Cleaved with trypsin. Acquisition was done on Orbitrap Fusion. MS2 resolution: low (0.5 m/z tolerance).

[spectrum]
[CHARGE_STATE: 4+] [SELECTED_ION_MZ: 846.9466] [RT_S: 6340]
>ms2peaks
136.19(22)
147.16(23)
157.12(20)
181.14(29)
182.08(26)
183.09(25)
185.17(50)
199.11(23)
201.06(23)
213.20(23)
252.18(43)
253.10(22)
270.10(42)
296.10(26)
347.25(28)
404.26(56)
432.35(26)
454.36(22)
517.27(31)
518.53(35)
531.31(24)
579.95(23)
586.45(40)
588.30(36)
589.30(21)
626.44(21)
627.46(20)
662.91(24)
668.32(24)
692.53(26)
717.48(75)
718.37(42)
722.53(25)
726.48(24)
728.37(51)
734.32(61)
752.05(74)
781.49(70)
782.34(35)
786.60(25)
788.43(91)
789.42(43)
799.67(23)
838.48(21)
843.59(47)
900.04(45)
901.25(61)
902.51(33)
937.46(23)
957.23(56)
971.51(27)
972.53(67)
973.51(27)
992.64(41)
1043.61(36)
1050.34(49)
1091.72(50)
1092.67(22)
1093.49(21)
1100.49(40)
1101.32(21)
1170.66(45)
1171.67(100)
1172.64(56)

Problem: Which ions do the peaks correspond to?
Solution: [(147.16, "y1 +K"), (347.25, "y3 +AE"), (404.26, "y4 +G"), (517.27, "y5 +L"), (588.30, "y6 +A"), (717.48, "y7 +E"), (788.43, "y8 +A"), (972.53, "y10 +AL"), (1043.61, "y11 +A"), (781.49, "b8"), (668.32, "b14^2"), (786.60, "b16^2 +VH"), (843.59, "b17^2 +N"), (900.04, "b18^2 +I"), (957.23, "b19^2 +N"), (992.64, "b20^2 +A"), (1050.34, "b21^2 +D"), (1100.49, "b22^2 +T"), (1171.67, "b24^2 +AA"), (692.53, "b7-H2O or y15-H2O^2"), (718.37, "y7 13C"), (782.34, "b8 13C"), (789.42, "y8 13C"), (973.51, "y10 13C")]

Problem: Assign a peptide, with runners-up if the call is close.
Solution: IPVVSTIAPDADGVVHNINADTAAAALAEALGAEK (almost certain, 98%)

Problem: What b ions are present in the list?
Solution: b8, b14, b16, b17, b18, b19, b20, b21, b22 and b24.

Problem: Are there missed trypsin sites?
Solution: It has none.

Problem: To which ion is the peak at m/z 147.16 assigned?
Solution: Identity of m/z 147.16: y1 - the last residue (K), charge 1+.